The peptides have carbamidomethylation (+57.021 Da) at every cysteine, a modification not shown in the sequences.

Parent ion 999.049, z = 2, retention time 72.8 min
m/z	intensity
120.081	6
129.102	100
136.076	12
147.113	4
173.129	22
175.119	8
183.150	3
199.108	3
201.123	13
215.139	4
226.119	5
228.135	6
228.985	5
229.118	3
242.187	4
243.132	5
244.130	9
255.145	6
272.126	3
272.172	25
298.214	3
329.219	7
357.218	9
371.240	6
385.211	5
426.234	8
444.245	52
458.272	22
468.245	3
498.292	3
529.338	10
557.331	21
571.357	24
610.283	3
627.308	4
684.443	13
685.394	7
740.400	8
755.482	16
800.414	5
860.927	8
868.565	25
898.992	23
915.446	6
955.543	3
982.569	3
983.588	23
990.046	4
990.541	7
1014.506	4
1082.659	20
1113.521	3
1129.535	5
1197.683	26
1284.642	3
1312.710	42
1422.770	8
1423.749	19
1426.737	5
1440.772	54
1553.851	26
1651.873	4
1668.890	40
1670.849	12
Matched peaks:
175.12	y1 +R
272.17	y2 +P
371.24	y3 +V
458.27	y4 +S
571.36	y5 +I
684.44	y6 +I
755.48	y7 +A
868.57	y8 +L
983.59	y9 +D
1082.66	y10 +V
1197.68	y11 +D
1312.71	y12 +D
1440.77	y13 +Q
1553.85	y14 +I
1668.89	y15 +D
898.99	y16++ +K
955.54	y17++ +L
201.12	b2 +SL
329.22	b3 +K
444.25	b4 +D
557.33	b5 +I
685.39	b6 +Q
800.41	b7 +D
915.45	b8 +D
1014.51	b9 +V
1129.54	b10 +D
1426.74	b13 +LAI
255.15	y2-NH3
1422.77	y13-H2O
1423.75	y13-NH3
1651.87	y15-NH3
426.23	b4-H2O
173.13	a2
529.34	a5
990.05	precursor-H2O++
990.54	precursor-NH3++
229.12	int. DI
242.19	int. LK
244.13	int. KD
298.21	int. LAI
Peptide matches:
#1 SLKDIQDDVDLAIISVPR | 0.99
Modified residues: none
Elemental formula: C87H149N23O30
Monoisotopic mass: 1996.0841 Da
Matched intensity: 74%
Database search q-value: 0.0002

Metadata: Sample details: organism: Metallosphaera javensis and Candidatus Micrarchaeota ARM-1; material: whole cells; treatment: co-culture with symbiont ARM-1. Cleaved with trypsin. The measurements used Orbitrap Exploris 480 as the mass spectrometer and HCD for fragmentation.